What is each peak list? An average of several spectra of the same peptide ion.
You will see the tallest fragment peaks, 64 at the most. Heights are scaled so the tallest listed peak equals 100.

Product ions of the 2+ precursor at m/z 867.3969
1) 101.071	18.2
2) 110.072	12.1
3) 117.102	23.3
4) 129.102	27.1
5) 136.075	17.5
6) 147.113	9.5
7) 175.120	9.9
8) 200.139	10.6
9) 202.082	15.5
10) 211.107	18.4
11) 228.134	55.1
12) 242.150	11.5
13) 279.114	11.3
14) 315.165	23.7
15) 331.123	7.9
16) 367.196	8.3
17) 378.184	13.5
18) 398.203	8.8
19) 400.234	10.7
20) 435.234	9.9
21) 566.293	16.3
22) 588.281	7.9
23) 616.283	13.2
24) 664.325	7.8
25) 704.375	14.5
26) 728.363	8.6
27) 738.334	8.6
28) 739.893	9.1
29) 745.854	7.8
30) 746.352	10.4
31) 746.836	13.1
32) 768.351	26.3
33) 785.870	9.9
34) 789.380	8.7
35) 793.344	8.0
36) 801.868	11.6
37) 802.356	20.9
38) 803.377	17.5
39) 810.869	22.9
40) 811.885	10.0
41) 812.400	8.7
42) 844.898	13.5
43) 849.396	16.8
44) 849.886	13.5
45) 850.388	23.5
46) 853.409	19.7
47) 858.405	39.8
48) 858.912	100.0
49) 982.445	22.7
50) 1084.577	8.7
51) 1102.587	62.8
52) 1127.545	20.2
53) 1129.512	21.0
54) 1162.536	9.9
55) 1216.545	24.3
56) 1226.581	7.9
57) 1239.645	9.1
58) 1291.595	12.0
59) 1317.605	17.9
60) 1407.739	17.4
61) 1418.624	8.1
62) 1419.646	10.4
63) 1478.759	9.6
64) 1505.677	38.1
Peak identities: 147.11: y1 | 367.20: y3 | 566.29: y5 | 768.35: y7 | 982.45: y9 | 228.13: b2 | 315.17: b3 | 129.10: y1-H2O | 850.39: y8-NH3 | 211.11: b2-NH3 | 398.20: b4-H2O | 200.14: a2 | 101.07: Imm-Q | 136.08: Imm-Y
Top candidate: VQSTTSF[+0.9840]DVSDAQGYK - very likely
Molecular formula: C74H112N18O30; Bond coverage: 7 of 15; Order not shown by the fragments: V1-Q2, T4-F7, D8-V9, S10-D11, A12-Q13, G14-Y15

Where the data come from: The sample derives from Escherichia coli. Dissociation method: HCD.